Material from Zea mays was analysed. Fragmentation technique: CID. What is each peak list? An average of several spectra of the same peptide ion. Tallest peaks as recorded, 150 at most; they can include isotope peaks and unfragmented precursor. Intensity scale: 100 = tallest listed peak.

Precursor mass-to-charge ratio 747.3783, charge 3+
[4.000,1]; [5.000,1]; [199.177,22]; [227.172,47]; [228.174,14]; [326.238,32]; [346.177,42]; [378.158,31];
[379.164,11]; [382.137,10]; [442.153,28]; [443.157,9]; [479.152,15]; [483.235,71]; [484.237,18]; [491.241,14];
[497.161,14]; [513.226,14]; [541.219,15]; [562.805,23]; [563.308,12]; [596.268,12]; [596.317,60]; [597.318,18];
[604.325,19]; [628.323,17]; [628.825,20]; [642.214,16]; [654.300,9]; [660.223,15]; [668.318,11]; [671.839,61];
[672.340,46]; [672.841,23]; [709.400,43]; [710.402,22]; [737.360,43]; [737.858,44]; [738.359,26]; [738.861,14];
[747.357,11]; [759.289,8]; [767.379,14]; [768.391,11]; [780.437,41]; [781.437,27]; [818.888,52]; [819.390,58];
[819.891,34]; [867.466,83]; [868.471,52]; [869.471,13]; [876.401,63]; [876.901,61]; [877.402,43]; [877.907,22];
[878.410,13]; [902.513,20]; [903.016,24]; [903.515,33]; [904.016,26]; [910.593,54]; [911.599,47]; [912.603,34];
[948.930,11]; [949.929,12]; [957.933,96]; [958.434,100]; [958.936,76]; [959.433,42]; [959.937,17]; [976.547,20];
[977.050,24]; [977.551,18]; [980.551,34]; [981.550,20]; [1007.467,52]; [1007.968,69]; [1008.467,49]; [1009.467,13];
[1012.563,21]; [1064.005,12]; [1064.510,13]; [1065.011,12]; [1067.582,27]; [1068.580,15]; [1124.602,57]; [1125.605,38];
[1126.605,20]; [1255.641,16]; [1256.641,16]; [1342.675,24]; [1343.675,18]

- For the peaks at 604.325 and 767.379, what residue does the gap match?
  The difference is 163.054, which corresponds to tyrosine (Y), residue mass 163.063.

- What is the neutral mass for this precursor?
  2239.113 Da, calculated as (m/z − 1.00728) × 3.

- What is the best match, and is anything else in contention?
  * LLVYDYMSMGSLSALLHGNR [99%]

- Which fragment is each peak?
  199.177,a2
227.172,b2
228.174,b2 isotope
326.238,b3
346.177,y3
378.158,int VYD
379.164,int VYD isotope
382.137,int YMS
442.153,int YDY
443.157,int YDY isotope
483.235,y4
484.237,y4 isotope
491.241,int LVYD
497.161,int DYMS
541.219,int VYDY
562.805,y11++
563.308,y11++ isotope
596.317,y5
597.318,y5 isotope
604.325,b5
628.323,y12++
628.825,y12++ isotope
671.839,y13++
672.340,y13++ isotope
672.841,y13++ 2nd isotope
709.400,y6
710.402,y6 isotope
737.360,y14++
737.858,y14++ isotope
738.359,y14++ 2nd isotope
738.861,y14++ 3rd isotope
747.357,p+++
767.379,b6
768.391,b6 isotope
780.437,y7
781.437,y7 isotope
818.888,y15++
819.390,y15++ isotope
819.891,y15++ 2nd isotope
867.466,y8
868.471,y8 isotope
869.471,y8 2nd isotope
876.401,y16++
876.901,y16++ isotope
877.402,y16++ 2nd isotope
877.907,y16++ 3rd isotope
948.930,y17-H2O++
957.933,y17++
958.434,y17++ isotope
958.936,y17++ 2nd isotope
959.433,y17++ 3rd isotope
980.551,y9
981.550,y9 isotope
1007.467,y18++
1007.968,y18++ isotope
1008.467,y18++ 2nd isotope
1064.005,y19++
1064.510,y19++ isotope
1065.011,y19++ 2nd isotope
1067.582,y10
1068.580,y10 isotope
1124.602,y11
1125.605,y11 isotope
1126.605,y11 2nd isotope
1255.641,y12
1256.641,y12 isotope
1342.675,y13
1343.675,y13 isotope

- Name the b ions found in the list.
  b2, b3, b5 and b6.

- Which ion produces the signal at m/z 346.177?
  At m/z 346.177: y3, corresponding to the last 3 residues (GNR), charge 1+.

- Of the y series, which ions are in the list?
  y3, y4, y5, y6, y7, y8, y9, y10, y11, y12, y13, y14, y15, y16, y17, y18 and y19.